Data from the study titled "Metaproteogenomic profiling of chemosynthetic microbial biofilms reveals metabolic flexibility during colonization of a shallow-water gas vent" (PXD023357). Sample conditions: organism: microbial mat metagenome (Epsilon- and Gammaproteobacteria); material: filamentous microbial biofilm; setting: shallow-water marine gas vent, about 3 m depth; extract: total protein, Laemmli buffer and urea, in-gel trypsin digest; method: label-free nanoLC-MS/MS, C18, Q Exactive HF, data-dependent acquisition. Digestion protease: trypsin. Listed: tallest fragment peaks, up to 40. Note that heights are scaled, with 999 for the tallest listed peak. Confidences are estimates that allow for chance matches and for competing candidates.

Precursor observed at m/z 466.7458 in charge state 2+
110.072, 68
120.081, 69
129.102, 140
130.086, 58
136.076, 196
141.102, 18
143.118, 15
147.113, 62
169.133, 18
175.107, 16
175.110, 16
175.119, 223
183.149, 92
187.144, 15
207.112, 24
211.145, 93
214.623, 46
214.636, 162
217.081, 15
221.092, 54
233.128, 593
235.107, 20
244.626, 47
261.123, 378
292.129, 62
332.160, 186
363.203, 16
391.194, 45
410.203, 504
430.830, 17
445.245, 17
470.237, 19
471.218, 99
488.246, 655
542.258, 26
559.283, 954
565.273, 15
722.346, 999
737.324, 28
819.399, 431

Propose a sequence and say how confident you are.
IPYAPSER [0.99]

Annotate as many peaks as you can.
| m/z | ion |
|---|---|
| 175.12 | y1 |
| 391.19 | y3 |
| 488.25 | y4 |
| 244.63 | y4(2+) |
| 559.28 | y5 |
| 722.35 | y6 |
| 819.40 | y7 |
| 410.20 | y7(2+) |
| 211.15 | b2 |
| 445.25 | b4 |
| 470.24 | y4-18 |
| 471.22 | y4-17 |
| 542.26 | y5-17 |
| 183.15 | a2 |
| 207.11 | internal YA-28 |
| 217.08 | internal SE |
| 233.13 | internal PY-28 |
| 235.11 | internal YA |
| 261.12 | internal PY |
| 332.16 | internal PYA |
| 136.08 | imm(Y) |